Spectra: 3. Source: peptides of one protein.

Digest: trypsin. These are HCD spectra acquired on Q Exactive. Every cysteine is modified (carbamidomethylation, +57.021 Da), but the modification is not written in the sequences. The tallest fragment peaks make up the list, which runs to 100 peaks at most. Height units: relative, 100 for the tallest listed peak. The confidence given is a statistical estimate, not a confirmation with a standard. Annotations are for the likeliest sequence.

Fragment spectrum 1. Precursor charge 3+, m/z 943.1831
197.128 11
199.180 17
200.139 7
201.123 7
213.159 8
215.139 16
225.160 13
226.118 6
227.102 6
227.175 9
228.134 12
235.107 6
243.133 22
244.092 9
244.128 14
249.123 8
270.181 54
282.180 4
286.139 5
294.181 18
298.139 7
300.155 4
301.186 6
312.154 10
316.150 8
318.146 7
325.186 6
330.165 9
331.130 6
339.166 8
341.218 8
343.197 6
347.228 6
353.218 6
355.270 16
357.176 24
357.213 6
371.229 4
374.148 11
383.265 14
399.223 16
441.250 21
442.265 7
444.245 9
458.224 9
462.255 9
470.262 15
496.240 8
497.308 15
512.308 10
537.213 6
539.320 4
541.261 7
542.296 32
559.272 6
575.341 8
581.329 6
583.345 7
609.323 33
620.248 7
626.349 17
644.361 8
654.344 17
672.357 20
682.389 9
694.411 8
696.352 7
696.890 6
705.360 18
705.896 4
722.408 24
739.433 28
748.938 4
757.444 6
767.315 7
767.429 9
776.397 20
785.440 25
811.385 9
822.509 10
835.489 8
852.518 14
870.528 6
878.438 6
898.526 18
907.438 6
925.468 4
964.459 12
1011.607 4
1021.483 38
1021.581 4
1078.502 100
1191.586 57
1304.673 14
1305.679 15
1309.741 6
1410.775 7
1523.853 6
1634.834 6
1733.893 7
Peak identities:
- y(10), 1078.502
- y(11), 1191.586
- b(3), 270.181
- y(9), 1021.483
- b(6)-17, 609.323
- y(4), 542.296
- b(7), 739.433
- b(7)-17, 722.408
- internal IEN, 357.176
- internal IE, 243.133
- y(3), 441.250
- y(6), 776.397
- y(2), 294.181
- y(5), 705.360
- b(6), 626.349
- internal LI-28, 199.180
- a(4), 355.270
- internal GVIE, 399.223
- internal TL, 215.139
- internal IENL, 470.262
- y(12) 13C, 1305.679
- b(4), 383.265
- internal DK, 244.128
- b(8), 852.518
- y(12), 1304.673
- y(8), 964.459
- internal NL, 228.134
- internal TL-18, 197.128
- b(5), 512.308
- internal DTL-18, 312.154
- internal DKVD, 458.224
- internal KVDT, 444.245
- internal EN, 244.092
- internal DTL, 330.165
- internal LI, 227.175
- internal VI, 213.159
- internal NLI, 341.218
- internal TF, 249.123
- b(8)-17, 835.489
- internal VDT, 316.150
- internal IEN-18, 339.166
- internal NL-28, 200.139
- internal VDT-18, 298.139
- b(13), 1410.775
- internal IDK, 357.213
- internal AY, 235.107
- internal DKV, 343.197
- y(7), 907.438
- b(13)-18^2+, 696.890
- b(12), 1309.741
- b(10)-18^2+, 539.320
- b(13)^2+, 705.896
First choice: IGVIENLIDKVDTLIIGGGMAYTFFK, probability 0.99

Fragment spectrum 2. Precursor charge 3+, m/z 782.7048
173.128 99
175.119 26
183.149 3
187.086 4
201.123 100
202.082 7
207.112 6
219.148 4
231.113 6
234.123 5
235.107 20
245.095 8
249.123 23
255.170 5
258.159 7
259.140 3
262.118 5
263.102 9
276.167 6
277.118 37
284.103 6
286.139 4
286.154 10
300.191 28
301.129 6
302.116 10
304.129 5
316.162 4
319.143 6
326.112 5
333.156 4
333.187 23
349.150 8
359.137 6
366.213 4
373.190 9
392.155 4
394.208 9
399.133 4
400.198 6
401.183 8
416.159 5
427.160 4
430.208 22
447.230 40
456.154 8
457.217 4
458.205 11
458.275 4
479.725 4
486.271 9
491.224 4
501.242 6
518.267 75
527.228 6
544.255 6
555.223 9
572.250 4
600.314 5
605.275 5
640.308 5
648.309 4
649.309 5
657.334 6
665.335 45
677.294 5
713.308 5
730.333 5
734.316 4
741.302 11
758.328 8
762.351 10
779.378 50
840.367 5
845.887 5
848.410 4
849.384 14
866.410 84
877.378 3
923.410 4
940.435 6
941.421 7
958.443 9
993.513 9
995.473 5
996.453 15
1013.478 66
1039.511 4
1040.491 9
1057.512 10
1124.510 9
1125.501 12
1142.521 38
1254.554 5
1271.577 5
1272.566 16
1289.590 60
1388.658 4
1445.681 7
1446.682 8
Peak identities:
- b(2), 201.123
- a(2), 173.128
- y(8), 866.410
- y(5), 518.267
- y(9), 1013.478
- y(11), 1289.590
- y(7), 779.378
- y(6), 665.335
- y(4), 447.230
- y(10), 1142.521
- internal FE, 277.118
- b(3), 300.191
- y(1), 175.119
- internal FE-28, 249.123
- y(3), 333.187
- y(4)-17, 430.208
- internal FS, 235.107
- y(11)-17, 1272.566
- y(9)-17, 996.453
- y(8)-17, 849.384
- y(10)-17, 1125.501
- internal GPM[Oxidation], 302.116
- internal VW, 286.154
- b(10), 1057.512
- y(7)-17, 762.351
- b(10)-17, 1040.491
- b(10)-64, 993.513
- y(10)-18, 1124.510
- b(4), 486.271
- b(9), 958.443
- internal PM[Oxidation], 245.095
- y(13) 13C, 1446.682
- internal FSN, 349.150
- internal PM[Oxidation]GV, 401.183
- y(13), 1445.681
- b(9)-17, 941.421
- internal SN, 202.082
- internal VW-28, 258.159
- internal GPM[Oxidation]G, 359.137
- internal FS-28, 207.112
- y(2), 276.167
- y(5)-17, 501.242
- internal WN, 301.129
- b(6), 657.334
- b(9)-18, 940.435
- internal VWN, 400.198
- y(11)-18, 1271.577
- b(5), 600.314
- internal NF-28, 234.123
- internal M[Oxidation]GV, 304.129
- b(6)-17, 640.308
- internal NF, 262.118
- internal NGPM[Oxidation], 416.159
- y(9)-18, 995.473
- internal PM[Oxidation]GVFE, 677.294
- b(10)-18, 1039.511
- y(12), 1388.658
- internal NFA, 333.156
- internal VWNG, 457.217
- y(6)-17, 648.309
- a(4), 458.275
- y(3)-17, 316.162
- y(2)-17, 259.140
First choice: TVVWNGPM[Oxidation]GVFEFSNFANGTR, probability 0.99

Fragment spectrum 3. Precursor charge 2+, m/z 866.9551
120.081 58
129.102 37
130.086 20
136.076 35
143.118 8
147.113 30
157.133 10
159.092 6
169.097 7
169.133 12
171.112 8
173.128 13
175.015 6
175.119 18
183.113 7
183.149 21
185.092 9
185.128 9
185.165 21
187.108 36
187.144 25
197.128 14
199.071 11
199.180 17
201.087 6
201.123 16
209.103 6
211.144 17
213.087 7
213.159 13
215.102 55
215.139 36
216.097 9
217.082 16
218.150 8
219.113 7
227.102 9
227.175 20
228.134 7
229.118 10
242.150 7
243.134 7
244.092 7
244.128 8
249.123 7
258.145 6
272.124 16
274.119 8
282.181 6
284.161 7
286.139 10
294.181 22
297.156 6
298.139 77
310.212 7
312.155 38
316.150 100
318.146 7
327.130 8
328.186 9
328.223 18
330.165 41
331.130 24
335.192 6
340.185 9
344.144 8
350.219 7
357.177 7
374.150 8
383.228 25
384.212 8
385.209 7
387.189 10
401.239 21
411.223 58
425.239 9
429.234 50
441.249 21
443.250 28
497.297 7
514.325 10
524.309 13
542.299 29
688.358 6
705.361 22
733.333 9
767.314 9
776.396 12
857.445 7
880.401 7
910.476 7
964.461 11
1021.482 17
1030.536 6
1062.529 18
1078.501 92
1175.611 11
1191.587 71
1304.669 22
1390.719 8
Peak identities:
- b(3), 316.150
- y(10), 1078.501
- b(3)-18, 298.139
- b(4)-18, 411.223
- imm F, 120.081
- b(2), 215.102
- b(4), 429.234
- internal DTL, 330.165
- internal DTL-18, 312.155
- y(1)-18, 129.102
- internal TL, 215.139
- a(2), 187.108
- imm Y, 136.076
- y(1), 147.113
- y(4), 542.299
- internal DTLI, 443.250
- internal TL-28, 187.144
- y(2), 294.181
- y(12), 1304.669
- y(5), 705.361
- y(3), 441.249
- a(4), 401.239
- y(1)-17, 130.086
- internal LI, 227.175
- internal TLI, 328.223
- y(9), 1021.482
- internal LI-28, 199.180
- internal DT, 217.082
- internal TL-18, 197.128
- b(5)-18, 524.309
- y(6), 776.396
- y(8), 964.461
- internal DT-18, 199.071
- internal IG, 171.112
- internal IG-28, 143.118
- internal TF, 249.123
- internal IGG, 228.134
- internal TLI-18, 310.212
First choice: VDTLIIGGGMAYTFFK, probability 0.99

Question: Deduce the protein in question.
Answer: Phosphoglycerate kinase (pgk, A3DBQ0, Acetivibrio thermocellus).

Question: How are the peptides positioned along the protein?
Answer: IGVIENLIDKVDTLIIGGGMAYTFFK (206-231), VDTLIIGGGMAYTFFK (216-231), TVVWNGPMGVFEFSNFANGTR (316-336).

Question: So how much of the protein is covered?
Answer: 47 of 397 amino acid residues (12%).